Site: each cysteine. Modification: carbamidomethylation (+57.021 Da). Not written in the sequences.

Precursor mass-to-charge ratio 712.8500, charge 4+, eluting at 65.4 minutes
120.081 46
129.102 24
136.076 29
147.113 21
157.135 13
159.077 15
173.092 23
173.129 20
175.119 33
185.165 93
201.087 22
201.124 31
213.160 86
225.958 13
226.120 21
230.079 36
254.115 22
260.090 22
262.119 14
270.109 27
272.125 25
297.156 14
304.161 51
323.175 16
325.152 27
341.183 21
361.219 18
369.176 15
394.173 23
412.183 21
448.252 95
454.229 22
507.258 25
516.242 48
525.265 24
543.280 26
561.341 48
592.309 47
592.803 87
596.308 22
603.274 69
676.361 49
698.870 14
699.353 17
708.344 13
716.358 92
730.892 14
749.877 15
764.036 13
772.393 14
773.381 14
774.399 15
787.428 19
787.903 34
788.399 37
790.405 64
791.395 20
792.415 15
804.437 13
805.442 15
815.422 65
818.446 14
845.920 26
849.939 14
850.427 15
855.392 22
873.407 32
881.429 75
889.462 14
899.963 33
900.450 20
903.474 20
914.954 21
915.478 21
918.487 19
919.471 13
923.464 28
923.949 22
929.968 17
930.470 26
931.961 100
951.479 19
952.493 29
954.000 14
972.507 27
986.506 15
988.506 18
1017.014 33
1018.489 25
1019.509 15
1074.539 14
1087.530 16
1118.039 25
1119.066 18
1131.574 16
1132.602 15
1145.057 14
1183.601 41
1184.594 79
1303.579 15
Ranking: {"EAAASLASDGLTAM[Oxidation]FHQLDINDLSSVR": 0.99}
Mods: oxidation on M14
Chemical formula: C120H194N34O44S
Mass error: +0.0 ppm
Explained intensity: 37%
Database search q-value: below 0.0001
Measured neutral mass: 2847.371 Da
Peak assignments: {"immonium F": 120.081, "a2": 173.092, "y1": 175.119, "b2": 201.087, "b3-H2O": 254.115, "int. SDG": 260.090, "b3": 272.125, "b4-H2O": 325.152, "y3": 361.219, "b5-H2O": 412.183, "y4": 448.252, "b6-H2O": 525.265, "b6": 543.280, "y5": 561.341, "b7-H2O": 596.308, "y6": 676.361, "y12^2": 698.870, "p-H2O^4": 708.344, "y13^2": 772.393, "y7-NH3": 773.381, "y7": 790.405, "y14^2": 845.920, "b10-H2O": 855.392, "b10": 873.407, "y15^2": 881.429, "y16-CH4SO^2": 899.963, "y8": 903.474, "y16^2": 931.961, "y17^2": 988.506, "y18^2": 1017.014, "y19^2": 1074.539, "b12": 1087.530, "y20^2": 1118.039, "y21-NH3^2": 1145.057}

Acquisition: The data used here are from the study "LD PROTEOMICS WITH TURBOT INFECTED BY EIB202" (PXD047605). Organism(s): Scophthalmus maximus. Sample conditions: material: liver lipid droplets; time: 48 hours post-injection; treatment: PBS injection (control). The protease used was trypsin. Recorded with HCD fragmentation (instrument: Q Exactive HF).